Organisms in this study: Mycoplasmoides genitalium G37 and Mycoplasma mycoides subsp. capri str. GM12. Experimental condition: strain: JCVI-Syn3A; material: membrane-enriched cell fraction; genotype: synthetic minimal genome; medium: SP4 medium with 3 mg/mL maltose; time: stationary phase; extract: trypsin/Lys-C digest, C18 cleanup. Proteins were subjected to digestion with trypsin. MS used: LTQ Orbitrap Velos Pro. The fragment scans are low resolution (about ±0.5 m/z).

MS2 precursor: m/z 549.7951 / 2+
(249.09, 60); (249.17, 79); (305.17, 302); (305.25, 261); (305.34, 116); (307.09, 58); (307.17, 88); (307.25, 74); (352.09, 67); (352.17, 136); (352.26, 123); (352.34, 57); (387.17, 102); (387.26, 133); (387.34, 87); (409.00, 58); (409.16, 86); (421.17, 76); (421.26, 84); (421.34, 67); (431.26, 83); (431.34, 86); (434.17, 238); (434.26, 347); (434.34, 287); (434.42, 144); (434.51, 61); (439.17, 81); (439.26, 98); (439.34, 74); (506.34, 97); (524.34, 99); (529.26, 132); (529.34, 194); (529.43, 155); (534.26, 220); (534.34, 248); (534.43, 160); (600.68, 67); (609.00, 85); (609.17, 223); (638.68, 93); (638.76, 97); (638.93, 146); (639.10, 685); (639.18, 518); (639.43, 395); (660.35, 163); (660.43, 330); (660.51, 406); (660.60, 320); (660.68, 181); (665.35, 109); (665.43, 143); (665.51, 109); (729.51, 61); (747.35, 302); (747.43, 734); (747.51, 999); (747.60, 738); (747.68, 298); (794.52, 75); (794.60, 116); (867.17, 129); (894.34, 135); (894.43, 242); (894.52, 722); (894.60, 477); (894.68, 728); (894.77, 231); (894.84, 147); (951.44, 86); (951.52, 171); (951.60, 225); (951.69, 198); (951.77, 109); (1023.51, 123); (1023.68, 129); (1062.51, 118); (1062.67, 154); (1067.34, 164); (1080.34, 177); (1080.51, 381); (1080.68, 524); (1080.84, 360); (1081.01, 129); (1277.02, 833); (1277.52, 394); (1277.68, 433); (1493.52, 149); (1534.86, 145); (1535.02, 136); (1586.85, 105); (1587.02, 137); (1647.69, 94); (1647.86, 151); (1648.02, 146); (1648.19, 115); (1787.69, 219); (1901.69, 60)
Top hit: FGFSILETGK
Probability correct: 0.90
Mods: none | Monoisotopic mass: 1097.5757 Da | Mass error: -0.1 ppm | Cleavages seen: 6 of 9 | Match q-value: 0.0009 | From protein: Small ribosomal subunit protein uS4 (rpsD, Q6MTW7) | Measured neutral mass: 1097.576 Da | Residues whose order the peaks leave open: T8-K10
What each peak is: 305.17 [y3+], 352.17 [b3+], 421.26 [b4-H2O+], 434.26 [y4+], 439.26 [b4+], 529.34 [y5-H2O+], 534.34 [b5-H2O+], 660.51 [y6+], 665.43 [b6+], 729.51 [y7-H2O+], 747.51 [y7+], 794.60 [b7+], 894.68 [y8+], 951.60 [y9+]